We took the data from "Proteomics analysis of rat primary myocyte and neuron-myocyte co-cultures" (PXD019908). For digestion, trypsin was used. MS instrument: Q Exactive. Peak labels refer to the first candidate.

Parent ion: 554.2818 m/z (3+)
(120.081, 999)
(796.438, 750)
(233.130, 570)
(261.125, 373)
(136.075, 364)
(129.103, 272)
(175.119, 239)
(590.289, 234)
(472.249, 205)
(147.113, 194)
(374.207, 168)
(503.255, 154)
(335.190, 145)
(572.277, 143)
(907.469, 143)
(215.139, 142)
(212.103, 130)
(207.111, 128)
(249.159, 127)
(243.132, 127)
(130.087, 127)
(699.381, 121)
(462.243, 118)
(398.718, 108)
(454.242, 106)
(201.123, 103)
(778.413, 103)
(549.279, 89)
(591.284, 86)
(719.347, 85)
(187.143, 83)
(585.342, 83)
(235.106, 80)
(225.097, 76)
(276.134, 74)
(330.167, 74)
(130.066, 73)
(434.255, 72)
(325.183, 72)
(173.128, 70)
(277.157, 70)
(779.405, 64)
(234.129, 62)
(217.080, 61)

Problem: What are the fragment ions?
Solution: y(1)+ +K = 147.113 | y(3)+ +ST = 335.190 | y(4)+ +H = 472.249 | y(5)+ +L = 585.342 | y(6)+ +N = 699.381 | y(7)+ +P = 796.438 | y(7)++ = 398.718 | b(2)+ +PY = 261.125 | b(3)+ +L = 374.207 | b(4)+ +E = 503.255 | b(5)+ +S = 590.289 | y(1)-H2O+ = 129.103 | y(1)-NH3+ = 130.087 | y(4)-H2O+ = 454.242 | y(7)-H2O+ = 778.413 | y(7)-NH3+ = 779.405 | y(8)-NH3+ = 907.469 | b(5)-H2O+ = 572.277 | b(6)-H2O+ = 719.347 | a(2)+ = 233.130 | internal SF-CO = 207.111 | internal PN = 212.103 | internal HS = 225.097 | internal SF = 235.106 | internal YL-CO = 249.159 | internal FQ = 276.134 | internal YL = 277.157 | internal LES = 330.167 | internal PNLHS = 549.279 | F immonium = 120.081 | Y immonium = 136.075

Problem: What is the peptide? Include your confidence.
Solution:
1. PYLESFQPNLHSTK	0.99

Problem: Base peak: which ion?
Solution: m/z 120.081 is labelled F immonium, which refers to the immonium ion of phenylalanine.

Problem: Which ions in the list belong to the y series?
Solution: y1, y3, y4, y5, y6 and y7.

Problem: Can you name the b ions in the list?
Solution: b2, b3, b4 and b5.

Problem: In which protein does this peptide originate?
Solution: Reticulon-4 (Rtn4, Q9JK11), residues 773 to 786.